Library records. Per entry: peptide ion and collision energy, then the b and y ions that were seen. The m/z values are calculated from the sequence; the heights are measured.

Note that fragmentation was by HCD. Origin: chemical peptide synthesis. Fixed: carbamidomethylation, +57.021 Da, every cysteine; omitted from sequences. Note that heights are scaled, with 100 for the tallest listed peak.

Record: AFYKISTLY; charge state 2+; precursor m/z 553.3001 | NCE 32
182.081 (100)[y1+] 219.113 (19)[b2+] 295.165 (14)[y2+] 355.697 (1)[b6++] 382.176 (7)[b3+]
396.213 (1)[y3+] 483.245 (1)[y4+] 510.271 (5)[b4+] 596.329 (1)[y5+] 623.355 (14)[b5+]
710.387 (4)[b6+] 724.424 (7)[y6+] 811.435 (13)[b7+] 887.487 (14)[y7+] 924.519 (4)[b8+]
1034.556 (1)[y8+]

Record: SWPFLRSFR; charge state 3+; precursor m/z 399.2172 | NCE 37
175.119 (42)[y1+] 274.119 (14)[b2+] 322.187 (7)[y2+] 339.706 (9)[y5++] 409.219 (12)[y3+]
413.240 (24)[y6++] 461.767 (100)[y7++] 678.405 (2)[y5+]

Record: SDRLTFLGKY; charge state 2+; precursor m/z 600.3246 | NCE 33
182.081 (16)[y1+] 310.176 (17)[y2+] 359.167 (7)[b3+] 367.198 (19)[y3+] 472.251 (3)[b4+]
480.282 (3)[y4+] 499.295 (5)[y8++] 509.788 (7)[b9++] 573.299 (14)[b5+] 720.367 (46)[b6+]
833.452 (84)[b7+] 890.473 (100)[b8+] 1018.568 (11)[b9+]

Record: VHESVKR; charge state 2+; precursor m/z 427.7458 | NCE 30
175.119 (42)[y1+] 237.135 (35)[b2+] 303.214 (2)[y2+] 366.177 (10)[b3+] 378.212 (100)[y6++]
402.282 (3)[y3+] 489.314 (26)[y4+] 618.357 (79)[y5+] 680.373 (3)[b6+] 755.416 (5)[y6+]

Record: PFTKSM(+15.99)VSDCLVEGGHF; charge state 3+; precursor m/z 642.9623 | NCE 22
245.128 (10)[b2+] 404.207 (6)[b7++] 417.188 (24)[y4+] 447.723 (6)[b8++] 459.711 (5)[y8++]
474.271 (5)[b4+] 505.237 (23)[b9++] 546.231 (50)[y5+] 585.252 (23)[b10++] 641.794 (51)[b11++]
645.299 (63)[y6+] 691.328 (23)[b12++] 755.849 (9)[b13++] 758.383 (25)[y7+] 841.879 (50)[y15++]
915.413 (24)[y16++] 918.414 (100)[y8+] 1033.441 (7)[y9+] 1120.473 (6)[y10+]

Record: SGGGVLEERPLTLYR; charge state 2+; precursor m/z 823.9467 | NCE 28
175.119 (95)[y1+] 259.104 (21)[b4+] 358.172 (37)[b5+] 459.780 (44)[y7++] 471.256 (10)[b6+]
524.301 (100)[y8++] 600.299 (6)[b7+] 751.920 (8)[y13++] 762.451 (45)[y6+] 885.442 (25)[b9+]
1309.711 (11)[b13+] 1472.774 (28)[b14+]

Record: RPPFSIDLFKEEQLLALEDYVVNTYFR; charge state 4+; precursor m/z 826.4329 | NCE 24
175.119 (16)[y1+] 254.161 (3)[b2+] 322.187 (31)[y2+] 350.674 (2)[y5++] 400.208 (8)[y6++]
407.216 (1)[b7++] 449.743 (8)[y7++] 463.758 (2)[b8++] 485.251 (27)[y3+] 487.258 (1)[b12+++]
498.282 (1)[b4+] 529.944 (3)[b13+++] 531.274 (9)[y8++] 537.293 (2)[b9++] 567.638 (13)[b14+++]
585.314 (1)[b5+] 586.298 (26)[y4+] 588.788 (3)[y9++] 601.340 (2)[b10++] 605.333 (27)[b15+++]
629.012 (44)[b16+++] 653.309 (4)[y10++] 665.861 (1)[b11++] 666.707 (26)[b17+++] 698.398 (2)[b6+]
700.341 (76)[y5+] 709.721 (11)[b18+++] 709.851 (4)[y11++] 730.383 (5)[b12++] 745.370 (2)[y12++]
748.063 (10)[b19+++] 793.074 (4)[y19+++] 794.412 (16)[b13++] 799.410 (100)[y6+] 801.912 (1)[y13++]
802.418 (12)[b20+++] 813.425 (3)[b7+] 835.441 (14)[b21+++] 850.954 (34)[b14++] 868.463 (4)[b22+++]
898.478 (37)[y7+] 906.478 (1)[b23+++] 907.496 (40)[b15++] 926.509 (3)[b8+] 940.160 (9)[b24+++]
943.015 (63)[b16++] 999.557 (19)[b17++] 1043.537 (1)[b26+++] 1061.542 (12)[y8+] 1064.078 (8)[b18++]
1073.578 (4)[b9+] 1121.591 (47)[b19++] 1176.568 (16)[y9+] 1189.107 (1)[y19++] 1203.123 (28)[b20++]
1252.657 (13)[b21++] 1302.191 (2)[b22++] 1305.611 (9)[y10+] 1418.695 (1)[y11+] 1489.732 (2)[y12+]